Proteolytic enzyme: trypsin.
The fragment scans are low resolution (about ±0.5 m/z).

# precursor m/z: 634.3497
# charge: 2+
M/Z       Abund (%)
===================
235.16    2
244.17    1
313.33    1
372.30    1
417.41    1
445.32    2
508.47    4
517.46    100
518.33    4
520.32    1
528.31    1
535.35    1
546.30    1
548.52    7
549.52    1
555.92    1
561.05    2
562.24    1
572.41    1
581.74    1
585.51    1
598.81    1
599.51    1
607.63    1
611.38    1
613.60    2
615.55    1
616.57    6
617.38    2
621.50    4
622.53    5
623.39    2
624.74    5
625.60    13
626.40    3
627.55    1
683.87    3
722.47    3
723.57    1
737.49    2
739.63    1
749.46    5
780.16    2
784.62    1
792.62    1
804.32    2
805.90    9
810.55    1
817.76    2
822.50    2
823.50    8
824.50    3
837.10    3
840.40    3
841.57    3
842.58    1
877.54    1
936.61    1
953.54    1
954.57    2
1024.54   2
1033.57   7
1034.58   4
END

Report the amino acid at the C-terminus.
Lysine, i.e. K.

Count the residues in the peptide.
It contains 11 residues.

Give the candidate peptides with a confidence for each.
1) FSPITTYTLPK | very strong, 99%

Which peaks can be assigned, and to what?
b2 (235.16); b4 (445.32); y9-H2O 2+ (508.47); y9 2+ (517.46); y5 (621.50); parent-H2O 2+ (625.60); y6 (722.47); y6 iso1 (723.57); y7 (823.50); y7 iso1 (824.50); b9 (1024.54); y9 (1033.57); y9 iso1 (1034.58)

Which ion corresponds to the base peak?
It is y9 2+ at m/z 517.46: the last 9 residues (PITTYTLPK), charge 2+.

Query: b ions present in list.
b2, b4 and b9.

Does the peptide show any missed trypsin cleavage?
No, none.